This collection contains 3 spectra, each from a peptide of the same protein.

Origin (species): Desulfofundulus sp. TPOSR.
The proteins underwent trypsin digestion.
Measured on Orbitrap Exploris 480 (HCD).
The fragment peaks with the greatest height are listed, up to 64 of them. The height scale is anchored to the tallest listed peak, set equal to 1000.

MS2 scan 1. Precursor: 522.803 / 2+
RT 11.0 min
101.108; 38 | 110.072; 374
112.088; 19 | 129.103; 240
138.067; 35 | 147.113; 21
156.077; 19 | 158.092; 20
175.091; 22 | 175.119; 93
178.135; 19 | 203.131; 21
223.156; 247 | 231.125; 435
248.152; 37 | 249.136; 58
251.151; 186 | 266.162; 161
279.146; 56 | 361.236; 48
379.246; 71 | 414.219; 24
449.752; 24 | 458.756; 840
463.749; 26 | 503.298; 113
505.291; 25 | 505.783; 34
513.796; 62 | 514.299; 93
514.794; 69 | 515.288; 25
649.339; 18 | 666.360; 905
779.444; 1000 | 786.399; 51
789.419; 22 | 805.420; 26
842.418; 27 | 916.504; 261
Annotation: 175.119 y1+ +R | 503.298 y4+ +TNL | 666.360 y5+ +Y | 779.444 y6+ +I | 916.504 y7+ +H | 458.756 y7++ | 266.162 b2+ +KH | 379.246 b3+ +I | 158.092 y1-NH3+ | 649.339 y5-NH3+ | 449.752 y7-H2O++ | 248.152 b2-H2O+ | 249.136 b2-NH3+ | 361.236 b3-H2O+ | 101.108 a1+ | 513.796 precursor-H2O++ | 223.156 int(HI-CO) | 251.151 int(HI) | 414.219 int(HIY) | 110.072 immonium H | 112.088 immonium R-NH3
Possible sequences: {"KHIYTNLR": "99%"}

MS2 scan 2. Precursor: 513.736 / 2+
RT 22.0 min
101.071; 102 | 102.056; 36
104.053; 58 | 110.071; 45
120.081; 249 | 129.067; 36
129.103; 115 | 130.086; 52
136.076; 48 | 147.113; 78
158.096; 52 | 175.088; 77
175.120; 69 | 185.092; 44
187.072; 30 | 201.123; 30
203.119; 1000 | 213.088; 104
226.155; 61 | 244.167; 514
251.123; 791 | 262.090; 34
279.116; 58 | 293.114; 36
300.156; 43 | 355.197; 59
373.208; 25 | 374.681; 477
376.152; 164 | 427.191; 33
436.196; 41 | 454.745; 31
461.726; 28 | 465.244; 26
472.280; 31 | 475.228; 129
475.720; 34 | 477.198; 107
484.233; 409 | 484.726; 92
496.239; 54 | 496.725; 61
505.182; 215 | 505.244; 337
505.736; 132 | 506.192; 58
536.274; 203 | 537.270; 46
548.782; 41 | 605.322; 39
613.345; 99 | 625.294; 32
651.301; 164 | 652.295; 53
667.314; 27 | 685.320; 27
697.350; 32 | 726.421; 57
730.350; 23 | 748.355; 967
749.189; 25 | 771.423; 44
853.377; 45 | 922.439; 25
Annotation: 147.113 y1+ +K | 244.167 y2+ +P | 373.208 y3+ +E | 536.274 y4+ +Y | 651.301 y5+ +D | 748.355 y6+ +P | 374.681 y6++ | 279.116 b2+ +FM | 129.103 y1-H2O+ | 130.086 y1-NH3+ | 226.155 y2-H2O+ | 355.197 y3-H2O+ | 730.350 y6-H2O+ | 251.123 a2+ | 185.092 int(PD-CO) | 213.088 int(PD) | 293.114 int(YE) | 376.152 int(PDY) | 102.056 immonium E | 104.053 immonium M | 120.081 immonium F | 136.076 immonium Y
Possible sequences: {"FMPDYEPK": "99%"}

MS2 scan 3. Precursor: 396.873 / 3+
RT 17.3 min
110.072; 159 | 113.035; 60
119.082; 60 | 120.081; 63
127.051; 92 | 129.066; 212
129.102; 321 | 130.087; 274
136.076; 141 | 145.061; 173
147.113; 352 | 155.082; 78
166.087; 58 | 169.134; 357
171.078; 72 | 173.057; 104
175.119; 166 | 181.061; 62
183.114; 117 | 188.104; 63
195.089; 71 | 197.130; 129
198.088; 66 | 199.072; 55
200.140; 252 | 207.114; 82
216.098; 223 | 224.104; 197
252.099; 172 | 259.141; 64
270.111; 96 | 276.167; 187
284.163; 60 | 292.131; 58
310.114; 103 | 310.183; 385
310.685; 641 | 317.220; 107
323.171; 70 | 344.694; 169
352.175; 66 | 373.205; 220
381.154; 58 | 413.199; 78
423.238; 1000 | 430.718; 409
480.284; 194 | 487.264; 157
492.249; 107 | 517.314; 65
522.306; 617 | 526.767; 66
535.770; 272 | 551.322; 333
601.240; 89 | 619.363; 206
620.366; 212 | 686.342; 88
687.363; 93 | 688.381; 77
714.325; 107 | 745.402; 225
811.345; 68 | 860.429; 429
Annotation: 147.113 y1+ +K | 317.220 y3+ +GL | 480.284 y4+ +Y | 551.322 y5+ +A | 276.167 y5++ | 688.381 y6+ +H | 344.694 y6++ | 745.402 y7+ +G | 373.205 y7++ | 860.429 y8+ +D | 430.718 y8++ | 487.264 y9++ +I | 216.098 b2+ +TN | 129.102 y1-H2O+ | 130.087 y1-NH3+ | 535.770 y10-NH3++ | 198.088 b2-H2O+ | 199.072 b2-NH3+ | 188.104 a2+ | 292.131 int(AYG) | 310.114 int(DGH) | 381.154 int(DGHA) | 110.072 immonium H | 136.076 immonium Y
Possible sequences: {"TNIDGHAYGLK": "99%"}
Likely co-fragmented peptide: DGPVFTR, 2+, precursor 396.21. Ions: 173.057 b2+ | 175.119 y1+ | 270.111 b3+ | 423.238 y3+ | 522.306 y4+ | 619.363 y5+

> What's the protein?
succinate dehydrogenase (SAMN02745219_01469, A0A1M6FHB4, Desulfofundulus thermosubterraneus).

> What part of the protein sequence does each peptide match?
FMPDYEPK (287-294), KHIYTNLR (336-343), TNIDGHAYGLK (377-387).

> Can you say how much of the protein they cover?
A total of 27 of 611 residues (4%).